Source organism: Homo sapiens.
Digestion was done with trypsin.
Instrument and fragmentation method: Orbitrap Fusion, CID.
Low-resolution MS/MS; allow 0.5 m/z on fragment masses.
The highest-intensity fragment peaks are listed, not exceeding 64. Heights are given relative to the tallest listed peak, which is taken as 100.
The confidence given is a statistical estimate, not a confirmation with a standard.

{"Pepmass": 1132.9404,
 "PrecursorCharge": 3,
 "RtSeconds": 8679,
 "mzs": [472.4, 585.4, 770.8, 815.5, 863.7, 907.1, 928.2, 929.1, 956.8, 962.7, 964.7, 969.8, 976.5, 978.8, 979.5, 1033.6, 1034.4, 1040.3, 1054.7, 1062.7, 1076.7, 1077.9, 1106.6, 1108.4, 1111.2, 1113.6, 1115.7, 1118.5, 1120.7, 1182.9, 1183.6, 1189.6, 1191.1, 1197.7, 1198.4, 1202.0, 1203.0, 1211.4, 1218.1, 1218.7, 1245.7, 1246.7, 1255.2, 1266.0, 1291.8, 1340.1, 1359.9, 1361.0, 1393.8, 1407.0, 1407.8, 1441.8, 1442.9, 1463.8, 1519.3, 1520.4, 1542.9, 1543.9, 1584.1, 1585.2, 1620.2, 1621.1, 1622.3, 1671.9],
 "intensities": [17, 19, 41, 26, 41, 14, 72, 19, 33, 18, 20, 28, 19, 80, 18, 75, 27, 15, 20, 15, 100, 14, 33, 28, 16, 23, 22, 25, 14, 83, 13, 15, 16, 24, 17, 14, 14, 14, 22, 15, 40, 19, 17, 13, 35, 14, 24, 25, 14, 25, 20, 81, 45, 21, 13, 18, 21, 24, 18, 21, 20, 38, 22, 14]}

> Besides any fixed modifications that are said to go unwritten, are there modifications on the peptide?
Yes, the peptide is modified: a TMT 6/10/11-plex tag on the N-terminus, a TMT 6/10/11-plex tag on K9 and carbamidomethylation on C22.

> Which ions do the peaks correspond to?
976.5 y9; 1033.6 y10; 1245.7 y12; 1441.8 y14; 1542.9 y15; 1671.9 y16; 1108.4 y19^2; 1189.6 y20^2; 1218.1 y21^2; 1291.8 y22^2; 1407.0 y24^2; 472.4 b2; 585.4 b3; 815.5 b5; 962.7 b6; 770.8 b9^2; 863.7 b11^2; 928.2 b12^2; 978.8 b13^2; 1076.7 b15^2; 1182.9 b17^2; 1211.4 b18^2; 1034.4 y10 M+1; 1246.7 y12 M+1; 1442.9 y14 M+1; 1543.9 y15 M+1

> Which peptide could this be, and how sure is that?
* (+229.16)-ELLTEFGYK(+229.16)GEETPVIVGSALC(+57.02)ALEGR | 0.99

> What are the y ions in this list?
y9, y10, y12, y14, y15, y16, y19, y20, y21, y22 and y24.

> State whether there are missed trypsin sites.
The peptide has 1, after K9.

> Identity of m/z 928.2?
m/z 928.2: b12^2, the first 12 residues (ELLTEFGYKGEE), charge 2+.

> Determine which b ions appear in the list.
b2, b3, b5, b6, b9, b11, b12, b13, b15, b17 and b18.